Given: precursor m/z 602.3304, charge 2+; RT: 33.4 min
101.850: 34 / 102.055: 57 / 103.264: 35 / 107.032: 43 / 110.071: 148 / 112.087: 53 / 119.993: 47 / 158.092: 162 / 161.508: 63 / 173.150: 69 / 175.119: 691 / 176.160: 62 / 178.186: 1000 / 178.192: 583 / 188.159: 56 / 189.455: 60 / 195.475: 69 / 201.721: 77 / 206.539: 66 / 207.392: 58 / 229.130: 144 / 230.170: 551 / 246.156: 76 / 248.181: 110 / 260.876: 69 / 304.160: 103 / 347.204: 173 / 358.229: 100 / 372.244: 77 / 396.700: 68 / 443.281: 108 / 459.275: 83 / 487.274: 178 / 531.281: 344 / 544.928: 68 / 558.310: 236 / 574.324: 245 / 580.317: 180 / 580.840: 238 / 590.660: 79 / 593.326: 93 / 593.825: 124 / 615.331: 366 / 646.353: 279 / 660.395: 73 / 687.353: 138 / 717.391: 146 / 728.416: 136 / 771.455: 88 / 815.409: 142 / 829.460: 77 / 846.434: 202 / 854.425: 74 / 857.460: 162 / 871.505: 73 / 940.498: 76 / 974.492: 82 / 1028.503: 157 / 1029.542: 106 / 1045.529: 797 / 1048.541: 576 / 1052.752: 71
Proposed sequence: [TMT6plex]-QEQLETAR (confidence 99%)
Modified residues: a TMT 6/10/11-plex tag on the N-terminus
Error: +0.4 ppm
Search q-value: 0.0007
From protein: Glycerol-3-phosphate dehydrogenase, mitochondrial (GPD2, P43304)
Organism: Homo sapiens
Measured neutral mass: 1202.646 Da
Order taken from the database: none
Annotation: [(175.119, "y(1)"), (246.156, "y(2)"), (347.204, "y(3)"), (717.391, "y(6)"), (846.434, "y(7)"), (358.229, "b(1)"), (487.274, "b(2)"), (615.331, "b(3)"), (728.416, "b(4)"), (857.460, "b(5)"), (1029.542, "b(7)"), (158.092, "y(1)-NH3"), (229.130, "y(2)-NH3"), (940.498, "b(6)-H2O"), (459.275, "a(2)"), (829.460, "a(5)"), (593.326, "prec-H2O++"), (593.825, "prec-NH3++"), (102.055, "imm(E)"), (112.087, "imm(R-NH3)"), (230.170, "cleaved tag")]

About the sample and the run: Material from Homo sapiens was analysed. Proteins were cut into peptides with trypsin. The instrument in this experiment was Q Exactive; ions were fragmented by HCD.